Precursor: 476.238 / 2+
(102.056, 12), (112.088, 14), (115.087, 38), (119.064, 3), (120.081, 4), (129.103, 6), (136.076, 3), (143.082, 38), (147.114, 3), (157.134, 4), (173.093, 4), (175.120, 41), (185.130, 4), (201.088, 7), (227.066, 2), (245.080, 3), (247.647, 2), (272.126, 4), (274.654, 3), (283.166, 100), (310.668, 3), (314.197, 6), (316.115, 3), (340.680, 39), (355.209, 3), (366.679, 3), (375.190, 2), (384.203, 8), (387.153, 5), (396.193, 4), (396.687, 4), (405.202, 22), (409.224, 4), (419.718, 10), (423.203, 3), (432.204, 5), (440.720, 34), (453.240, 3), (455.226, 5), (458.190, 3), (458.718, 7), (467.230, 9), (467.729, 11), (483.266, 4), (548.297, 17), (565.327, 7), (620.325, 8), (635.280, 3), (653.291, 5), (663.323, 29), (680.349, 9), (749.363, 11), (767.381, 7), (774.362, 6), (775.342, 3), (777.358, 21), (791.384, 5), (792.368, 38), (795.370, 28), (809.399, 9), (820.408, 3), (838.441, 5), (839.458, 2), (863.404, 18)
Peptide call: AAEDAYRR
Certainty: very strong
Not ruled out: none found
Mods: none
Formula: C39H62N14O14
Theoretical neutral mass: 950.4570 Da
Explained intensity: 79%
Backbone bonds with an ion: 6 of 7
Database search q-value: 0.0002
Protein match: Protein tex (DEACI_0626, A0A8S0WX42)
Precursor neutral mass: 950.461 Da
Order taken from the database: Y6-R7
Annotation: 102.056 E immonium, 112.088 R-NH3 immonium, 115.087 a2, 136.076 Y immonium, 143.082 b2, 173.093 int AE-CO, 175.120 y1, 201.088 int AE, 227.066 int ED-H2O, 245.080 int ED, 272.126 b3, 274.654 y4-NH3++, 283.166 y4++, 314.197 y2-NH3, 316.115 int AED, 340.680 y5++, 387.153 b4, 396.193 y6-H2O++, 396.687 y6-NH3++, 405.202 y6++, 432.204 y7-NH3++, 440.720 y7++, 458.190 b5, 467.230 prec-H2O++, 467.729 prec-NH3++, 548.297 y4-NH3, 565.327 y4, 663.323 y5-NH3, 680.349 y5, 749.363 a7, 777.358 b7, 791.384 y6-H2O, 792.368 y6-NH3, 809.399 y6, 863.404 y7-NH3

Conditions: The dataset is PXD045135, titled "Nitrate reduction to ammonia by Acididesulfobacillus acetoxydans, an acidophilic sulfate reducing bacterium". Material from Acididesulfobacillus acetoxydans was analysed. Cells sonicated, proteins reduced, alkylated, captured by protein aggregation capture, trypsin digested, C8 cleanup; nanoLC EASY-nLC1000 C18 50 min gradient, Orbitrap Exploris 480 DDA, MaxQuant LFQ. The digestion used trypsin. Measured on Orbitrap Exploris 480 (HCD).